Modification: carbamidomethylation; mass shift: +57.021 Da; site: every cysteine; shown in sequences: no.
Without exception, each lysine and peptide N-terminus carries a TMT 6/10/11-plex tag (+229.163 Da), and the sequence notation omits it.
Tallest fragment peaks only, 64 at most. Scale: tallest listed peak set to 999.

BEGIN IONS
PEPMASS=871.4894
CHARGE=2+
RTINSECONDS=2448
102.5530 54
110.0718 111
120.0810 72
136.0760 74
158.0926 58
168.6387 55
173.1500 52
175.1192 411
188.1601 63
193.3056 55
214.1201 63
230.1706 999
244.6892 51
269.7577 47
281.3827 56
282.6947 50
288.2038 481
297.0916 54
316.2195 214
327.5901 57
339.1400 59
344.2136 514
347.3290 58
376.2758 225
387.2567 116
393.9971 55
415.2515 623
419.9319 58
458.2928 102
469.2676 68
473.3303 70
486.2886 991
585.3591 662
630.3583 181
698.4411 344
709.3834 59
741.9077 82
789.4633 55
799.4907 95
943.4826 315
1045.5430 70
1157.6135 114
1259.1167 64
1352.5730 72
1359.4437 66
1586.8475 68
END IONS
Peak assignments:
y1 +R	175.1192
y2 +I	288.2038
y5 +NVE	630.3583
y8 +PSE	943.4826
y10 +LT	1157.6135
b1 +N	344.2136
b2 +A	415.2515
b3 +A	486.2886
b4 +V	585.3591
b5 +L	698.4411
b6 +T	799.4907
y1-NH3	158.0926
a1	316.2195
a2	387.2567
a3	458.2928
int. NV	214.1201
cleaved tag	230.1706
Putative peptide: NAAVLTPSENVEIR - 99%
Chemical formula: C72[13C]4H129N20[15N]O25 | Matched intensity: 76% | Bonds covered: 9 of 13 | Observed mass: 1740.964 Da

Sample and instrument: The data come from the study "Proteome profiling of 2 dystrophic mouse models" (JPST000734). Species: Mus musculus. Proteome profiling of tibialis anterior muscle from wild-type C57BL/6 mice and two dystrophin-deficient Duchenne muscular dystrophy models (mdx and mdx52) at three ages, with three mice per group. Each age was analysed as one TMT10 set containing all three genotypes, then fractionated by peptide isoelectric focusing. Recorded for this sample: strain: C57BL/6 background; material: tibialis anterior muscle; health: mixed: healthy and Duchenne muscular dystrophy models; time: 80 weeks of age; multiplexed genotypes: wild type, mdx, mdx52 (3 mice each); fraction: IEF fraction 60. The protease used was trypsin. Run on Q Exactive, fragmented with HCD.